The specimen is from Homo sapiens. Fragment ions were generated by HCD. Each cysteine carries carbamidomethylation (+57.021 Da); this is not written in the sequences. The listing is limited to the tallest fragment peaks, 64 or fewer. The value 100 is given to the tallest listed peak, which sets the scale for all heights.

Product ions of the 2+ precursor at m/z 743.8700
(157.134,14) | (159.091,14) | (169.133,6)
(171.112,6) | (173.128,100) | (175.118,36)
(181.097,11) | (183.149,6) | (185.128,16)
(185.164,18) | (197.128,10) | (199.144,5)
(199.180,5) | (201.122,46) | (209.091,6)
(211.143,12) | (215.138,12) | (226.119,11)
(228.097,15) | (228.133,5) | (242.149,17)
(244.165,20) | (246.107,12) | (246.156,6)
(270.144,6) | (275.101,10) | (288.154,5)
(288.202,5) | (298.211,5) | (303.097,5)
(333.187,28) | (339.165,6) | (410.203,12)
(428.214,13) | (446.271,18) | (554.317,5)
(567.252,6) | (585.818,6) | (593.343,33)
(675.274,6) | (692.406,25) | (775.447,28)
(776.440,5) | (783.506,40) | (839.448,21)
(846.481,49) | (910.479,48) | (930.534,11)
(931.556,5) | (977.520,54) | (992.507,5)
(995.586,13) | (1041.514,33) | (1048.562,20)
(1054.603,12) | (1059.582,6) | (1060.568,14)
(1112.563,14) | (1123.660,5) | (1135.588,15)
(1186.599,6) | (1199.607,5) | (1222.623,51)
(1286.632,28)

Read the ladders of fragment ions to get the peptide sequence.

The precursor appears at m/z 743.8700 with charge 2+; its neutral mass is 1485.725 Da.

y series, C-terminal residue first, counted from water plus a proton (19.018):
y1 175.118: +156.100 = R
y3 333.187: +158.069 = a gap that could be A + S, or G + T
y4 446.271: +113.084 = L/I
y5 593.343: +147.072 = F
y6 692.406: +99.063 = V
y7 839.448: +147.042 = M(+15.99)
y8 910.479: +71.031 = A
y9 1041.514: +131.035 = M
y10 1112.563: +71.049 = A
y12 1286.632: +174.069 = maybe S + S
Intact peptide (MH+) less the final y ion: 200.10 = a gap that could be L/I + S, or T + V

Here is the b series, read from the N-terminus and starting from a proton (1.007):
b2 201.122: +200.115 = a gap that could be L/I + S, or T + V
b3 288.154: +87.032 = S

Given the precursor mass, the b ion at 288.154 and the y ion at 1112.563 break bonds that are 87.02 apart: S

From these steps alone: (200.115 Da)SSAMAM(+15.99)VFL(158.069 Da)R. L = Leu or Ile.

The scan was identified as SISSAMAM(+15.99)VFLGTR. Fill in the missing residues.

The gap of 200.115 is SI, calculated 200.116.
The gap of 158.069 is GT, calculated 158.069.
Peptide mass: 1485.732 Da (calculated).

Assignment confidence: 0.99
Interpreted peaks: a2 at 173.13, y9-CH4SO at 977.52, y12-CH4SO at 1222.62, y8-CH4SO at 846.48, y8 at 910.48, b2 at 201.12, y1 at 175.12, y5 at 593.34, y9 at 1041.51, y12 at 1286.63, y7-CH4SO at 775.45, y3 at 333.19, y6 at 692.41, y7 at 839.45, y10-CH4SO at 1048.56, y4 at 446.27, int(SSA-H2O) at 228.10, y11-CH4SO at 1135.59, y10 at 1112.56, b5-H2O at 428.21, int(SSA) at 246.11, b3-H2O at 270.14, int(LG) at 171.11, b3 at 288.15